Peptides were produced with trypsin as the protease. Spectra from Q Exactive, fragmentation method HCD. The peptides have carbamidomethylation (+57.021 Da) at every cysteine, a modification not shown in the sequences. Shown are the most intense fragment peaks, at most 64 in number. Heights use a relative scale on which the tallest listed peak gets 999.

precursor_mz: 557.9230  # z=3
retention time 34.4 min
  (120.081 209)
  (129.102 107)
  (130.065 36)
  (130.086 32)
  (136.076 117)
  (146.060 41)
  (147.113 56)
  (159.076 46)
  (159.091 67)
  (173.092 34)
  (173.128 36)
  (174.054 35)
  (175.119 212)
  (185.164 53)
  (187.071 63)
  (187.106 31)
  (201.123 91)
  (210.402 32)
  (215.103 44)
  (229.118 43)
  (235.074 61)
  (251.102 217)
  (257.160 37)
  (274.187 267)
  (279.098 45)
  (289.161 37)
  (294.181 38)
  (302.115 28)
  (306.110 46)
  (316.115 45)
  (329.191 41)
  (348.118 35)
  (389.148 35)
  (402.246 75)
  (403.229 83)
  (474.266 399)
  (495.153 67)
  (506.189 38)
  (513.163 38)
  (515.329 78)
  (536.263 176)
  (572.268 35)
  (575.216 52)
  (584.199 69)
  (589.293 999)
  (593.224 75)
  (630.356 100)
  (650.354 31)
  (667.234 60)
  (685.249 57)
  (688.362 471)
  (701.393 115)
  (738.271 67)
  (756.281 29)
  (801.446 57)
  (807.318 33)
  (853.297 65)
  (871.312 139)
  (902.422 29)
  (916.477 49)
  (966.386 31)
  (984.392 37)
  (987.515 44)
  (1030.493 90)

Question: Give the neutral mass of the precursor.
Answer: By the relation M = (m/z − 1.00728) × 3, M is 1670.747 Da.

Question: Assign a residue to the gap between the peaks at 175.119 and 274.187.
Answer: Peak-to-peak difference 99.068; matches valine (V), residue mass 99.068.

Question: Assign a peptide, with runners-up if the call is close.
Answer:
1) DYSM(ox)ATADIVDAEVR (0.99)

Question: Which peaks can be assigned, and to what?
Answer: 589.293 (y(5)), 688.362 (y(6)), 474.266 (y(4)), 274.187 (y(2)), 251.102 (a(2)), 175.119 (y(1)), 536.263 (y(10)-NH3^2), 871.312 (b(8)), 136.076 (Y immonium), 201.123 (internal DI-CO), 403.229 (y(3)), 584.199 (b(5)), 738.271 (b(7)-H2O), 495.153 (b(4)-H2O), 853.297 (b(8)-H2O), 187.071 (internal AD), 235.074 (internal SM(ox)), 667.234 (b(6)-H2O), 685.249 (b(6)), 801.446 (y(7)), 916.477 (y(8)), 306.110 (internal SM(ox)A), 159.076 (internal AD-CO), 279.098 (b(2)), 316.115 (internal DAE), 215.103 (internal VD), 987.515 (y(9)), 229.118 (internal DI), 513.163 (b(4)), 257.160 (y(2)-NH3), 984.392 (b(9)), 572.268 (y(5)-NH3), 348.118 (b(3)-H2O), 173.092 (internal AT), 807.318 (b(8)-CH4SO), 187.106 (internal VD-CO), 966.386 (b(9)-H2O), 756.281 (b(7))

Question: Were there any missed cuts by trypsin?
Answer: Count: 0.

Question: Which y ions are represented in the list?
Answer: y1, y2, y3, y4, y5, y6, y7, y8 and y9.

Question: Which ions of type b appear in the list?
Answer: b2, b4, b5, b6, b7, b8 and b9.